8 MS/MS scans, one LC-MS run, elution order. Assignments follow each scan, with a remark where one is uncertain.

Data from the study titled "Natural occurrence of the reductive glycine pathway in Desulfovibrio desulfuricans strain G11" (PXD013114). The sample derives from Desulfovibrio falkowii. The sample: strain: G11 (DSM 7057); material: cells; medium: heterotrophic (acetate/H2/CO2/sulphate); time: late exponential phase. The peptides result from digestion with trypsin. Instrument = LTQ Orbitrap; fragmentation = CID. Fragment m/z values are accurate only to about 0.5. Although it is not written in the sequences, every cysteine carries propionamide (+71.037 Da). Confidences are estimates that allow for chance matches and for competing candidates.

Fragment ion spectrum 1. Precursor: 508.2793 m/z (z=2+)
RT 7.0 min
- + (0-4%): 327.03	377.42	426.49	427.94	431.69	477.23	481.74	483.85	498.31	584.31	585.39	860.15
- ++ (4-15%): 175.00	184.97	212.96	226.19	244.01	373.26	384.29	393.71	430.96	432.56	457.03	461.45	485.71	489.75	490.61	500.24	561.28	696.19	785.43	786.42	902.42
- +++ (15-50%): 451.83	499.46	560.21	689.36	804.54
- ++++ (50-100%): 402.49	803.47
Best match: IVNEEGAKR
Confidence in the match: 0.98
Precursor error: -1.7 ppm
Precursor neutral mass: 1014.544 Da
Order not fixed by the main ion series: G6-K8
Peak annotations: 175.00 y1, 184.97 a2, 212.96 b2, 327.03 b3, 402.49 y7(2+), 430.96 y4, 451.83 y8(2+), 499.46 precursor-18(2+), 560.21 y5, 561.28 y5+i, 585.39 b5, 689.36 y6, 696.19 b7-17, 785.43 y7-18, 786.42 y7-17, 803.47 y7, 804.54 y7+i, 902.42 y8

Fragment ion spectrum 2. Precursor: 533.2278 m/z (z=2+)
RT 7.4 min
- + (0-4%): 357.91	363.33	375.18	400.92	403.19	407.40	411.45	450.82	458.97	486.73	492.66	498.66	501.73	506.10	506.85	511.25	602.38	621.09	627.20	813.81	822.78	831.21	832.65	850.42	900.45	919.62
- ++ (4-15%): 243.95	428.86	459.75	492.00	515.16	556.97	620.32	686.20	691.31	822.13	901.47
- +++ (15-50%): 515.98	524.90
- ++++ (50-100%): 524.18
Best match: QDMAQEKSE
Confidence in the match: 0.98
Precursor error: -3.2 ppm
Precursor neutral mass: 1064.441 Da
Order not fixed by the main ion series: Q1-D2, E6-K7, S8-E9
Peak annotations: 243.95 b2, 357.91 b3-17, 375.18 b3, 492.00 y4, 524.18 precursor-18(2+), 620.32 y5, 686.20 b6-17, 691.31 y6, 831.21 b7, 900.45 b8-18

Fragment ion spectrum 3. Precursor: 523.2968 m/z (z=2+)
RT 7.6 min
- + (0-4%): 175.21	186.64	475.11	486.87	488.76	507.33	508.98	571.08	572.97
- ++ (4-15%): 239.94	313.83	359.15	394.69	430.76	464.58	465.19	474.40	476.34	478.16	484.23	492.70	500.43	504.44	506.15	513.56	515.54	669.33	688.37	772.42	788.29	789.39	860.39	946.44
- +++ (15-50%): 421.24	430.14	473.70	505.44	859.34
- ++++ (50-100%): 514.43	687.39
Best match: VSATPDTVKK
Confidence in the match: 0.85
Precursor error: -2.4 ppm
Precursor neutral mass: 1044.579 Da
Order not fixed by the main ion series: P5-D6, T7-K10
Peak annotations: 239.94 b3-18, 359.15 b4, 394.69 y7(2+), 421.24 y8-18(2+), 430.14 y8(2+), 465.19 y9-18(2+) or y9-17(2+), 473.70 y9(2+), 475.11 y4, 514.43 precursor-18(2+), 571.08 b6, 669.33 y6-18, 687.39 y6, 688.37 y6+i, 788.29 y7, 789.39 y7+i, 859.34 y8, 860.39 y8+i, 946.44 y9

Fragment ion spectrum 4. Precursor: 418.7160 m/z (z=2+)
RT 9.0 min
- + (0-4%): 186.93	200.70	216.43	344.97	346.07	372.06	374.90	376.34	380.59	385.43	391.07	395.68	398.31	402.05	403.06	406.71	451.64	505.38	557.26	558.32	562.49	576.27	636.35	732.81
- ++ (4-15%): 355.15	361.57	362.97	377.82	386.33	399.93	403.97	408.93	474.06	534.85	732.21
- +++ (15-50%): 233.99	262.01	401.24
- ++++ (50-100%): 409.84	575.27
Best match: NFTAQQK
Confidence in the match: 0.85
Precursor error: -1.6 ppm
Precursor neutral mass: 835.417 Da
Order not fixed by the main ion series: Q5-K7
Peak annotations: 233.99 a2, 262.01 b2, 344.97 b3-18, 361.57 y6(2+), 362.97 b3, 403.06 y3, 409.84 precursor-18(2+), 474.06 y4, 557.26 y5-18, 575.27 y5, 576.27 y5+i

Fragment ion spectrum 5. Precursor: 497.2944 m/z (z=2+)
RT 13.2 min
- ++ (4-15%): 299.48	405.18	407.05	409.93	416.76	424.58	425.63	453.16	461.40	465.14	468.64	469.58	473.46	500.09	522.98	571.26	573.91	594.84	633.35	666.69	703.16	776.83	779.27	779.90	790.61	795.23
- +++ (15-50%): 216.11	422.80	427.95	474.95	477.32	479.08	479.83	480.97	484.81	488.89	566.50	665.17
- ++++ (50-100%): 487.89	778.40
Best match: SKLVAPHGGK
Confidence in the match: 0.55
Precursor neutral mass: 992.574 Da
Peak annotations: 216.11 b2, 427.95 b4, 487.89 precursor-18(2+), 665.17 y7, 778.40 y8, 779.27 y8+i

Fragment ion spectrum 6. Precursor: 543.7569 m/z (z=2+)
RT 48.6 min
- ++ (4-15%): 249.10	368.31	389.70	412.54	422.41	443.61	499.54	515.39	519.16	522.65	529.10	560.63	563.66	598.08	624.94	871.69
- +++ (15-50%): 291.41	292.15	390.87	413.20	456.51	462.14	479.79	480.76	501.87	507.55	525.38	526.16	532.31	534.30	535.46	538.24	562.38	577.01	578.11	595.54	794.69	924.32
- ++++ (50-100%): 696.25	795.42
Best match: YQVADDFTK
Confidence in the match: 0.55
Precursor neutral mass: 1085.499 Da
Peak annotations: 292.15 b2, 462.14 b4, 534.30 precursor-18(2+), 577.01 b5, 696.25 y6, 795.42 y7

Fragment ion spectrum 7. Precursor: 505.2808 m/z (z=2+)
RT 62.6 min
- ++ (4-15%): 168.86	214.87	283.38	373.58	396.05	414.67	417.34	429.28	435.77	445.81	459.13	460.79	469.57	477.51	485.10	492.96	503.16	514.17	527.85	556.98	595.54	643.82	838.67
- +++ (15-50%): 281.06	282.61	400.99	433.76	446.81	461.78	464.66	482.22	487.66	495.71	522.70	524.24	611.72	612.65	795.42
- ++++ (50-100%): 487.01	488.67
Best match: ITSIDLYGK
Confidence in the match: 0.35
Precursor neutral mass: 1008.547 Da
Peak annotations: 595.54 y5, 795.42 y7

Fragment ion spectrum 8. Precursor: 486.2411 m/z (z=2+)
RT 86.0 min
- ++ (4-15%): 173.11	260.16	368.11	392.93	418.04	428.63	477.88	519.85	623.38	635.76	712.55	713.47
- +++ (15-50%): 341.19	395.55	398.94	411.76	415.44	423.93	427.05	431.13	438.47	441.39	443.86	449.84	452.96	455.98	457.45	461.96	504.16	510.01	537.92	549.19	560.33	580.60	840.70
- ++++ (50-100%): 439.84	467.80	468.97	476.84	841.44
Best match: MGAYNFLR
Confidence in the match: 0.90
Precursor error: -1.9 ppm
Precursor neutral mass: 970.468 Da
Order not fixed by the main ion series: M1-A3, N5-R8
Peak annotations: 260.16 b3, 476.84 precursor-18(2+), 549.19 y4, 712.55 y5